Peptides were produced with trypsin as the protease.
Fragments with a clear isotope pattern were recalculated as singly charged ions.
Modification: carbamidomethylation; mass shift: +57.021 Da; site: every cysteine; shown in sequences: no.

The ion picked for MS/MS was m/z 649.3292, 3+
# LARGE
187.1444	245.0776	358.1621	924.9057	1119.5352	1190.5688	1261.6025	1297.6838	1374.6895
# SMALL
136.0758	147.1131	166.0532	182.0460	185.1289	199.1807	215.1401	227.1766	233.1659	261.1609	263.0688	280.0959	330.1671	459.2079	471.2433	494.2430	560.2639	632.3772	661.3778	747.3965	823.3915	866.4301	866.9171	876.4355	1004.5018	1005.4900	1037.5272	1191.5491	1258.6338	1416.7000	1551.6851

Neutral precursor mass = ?
1944.966 Da, which is the difference m/z − 1.00728 multiplied by 3.

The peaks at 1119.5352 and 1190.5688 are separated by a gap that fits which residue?
The difference is 71.0336, which corresponds to alanine (A), residue mass 71.0371.

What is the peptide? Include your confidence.
TIDEILAADQEDESLRK
Probability: 99%

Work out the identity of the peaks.
147.1131 y1
632.3772 y5
747.3965 y6
876.4355 y7
1004.5018 y8
1119.5352 y9
560.2639 y9++
1190.5688 y10
1261.6025 y11
1374.6895 y12
866.4301 y15++
215.1401 b2
330.1671 b3
459.2079 b4
494.2430 y8-NH3++
187.1444 a2
185.1289 internal LA
199.1807 internal IL-CO
227.1766 internal IL
245.0776 internal DE
358.1621 internal IDE
471.2433 internal IDEI